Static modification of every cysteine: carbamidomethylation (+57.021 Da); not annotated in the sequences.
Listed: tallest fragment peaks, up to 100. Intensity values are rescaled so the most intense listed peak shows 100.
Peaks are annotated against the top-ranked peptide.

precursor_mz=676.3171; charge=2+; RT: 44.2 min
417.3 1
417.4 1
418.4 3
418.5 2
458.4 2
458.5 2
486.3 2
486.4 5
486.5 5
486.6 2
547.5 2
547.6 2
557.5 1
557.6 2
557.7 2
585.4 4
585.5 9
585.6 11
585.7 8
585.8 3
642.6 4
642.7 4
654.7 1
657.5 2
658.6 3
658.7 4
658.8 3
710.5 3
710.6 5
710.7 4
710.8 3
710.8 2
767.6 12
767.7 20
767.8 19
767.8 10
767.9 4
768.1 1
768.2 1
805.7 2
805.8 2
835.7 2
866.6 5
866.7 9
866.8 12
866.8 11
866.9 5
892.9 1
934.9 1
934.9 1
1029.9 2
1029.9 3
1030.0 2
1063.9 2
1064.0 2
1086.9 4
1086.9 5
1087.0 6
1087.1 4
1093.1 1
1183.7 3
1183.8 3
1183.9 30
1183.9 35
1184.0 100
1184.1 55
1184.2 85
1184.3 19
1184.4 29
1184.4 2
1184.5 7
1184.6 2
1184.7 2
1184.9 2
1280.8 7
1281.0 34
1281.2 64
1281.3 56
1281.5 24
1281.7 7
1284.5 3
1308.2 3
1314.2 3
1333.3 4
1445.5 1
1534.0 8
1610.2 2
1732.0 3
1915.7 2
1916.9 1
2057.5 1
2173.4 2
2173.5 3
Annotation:
- y4, 418.4
- b5, 486.5
- y5, 547.6
- a6, 557.6
- b6, 585.6
- b7, 642.7
- y6, 710.6
- y7, 767.7
- b8, 805.7
- y8, 866.8
- y9, 1029.9
- b10, 1063.9
- y10, 1086.9
- y11, 1184.0
- y12, 1281.0
Match: APPGYVGYEEGGR
Probability correct: 0.70
Observed mass: 1350.620 Da

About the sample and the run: Organisms in this study: Mycoplasmoides genitalium G37 and Mycoplasma mycoides subsp. capri str. GM12. Conditions of this sample: strain: JCVI-Syn3A; material: membrane-enriched cell fraction; genotype: synthetic minimal genome; medium: SP4 medium with 3 mg/mL maltose; time: stationary phase; extract: trypsin/Lys-C digest, C18 cleanup. The digest was prepared with trypsin. For these measurements the instrument was LTQ Orbitrap Velos Pro. Fragments were measured at unit resolution, so match them within 0.5 m/z.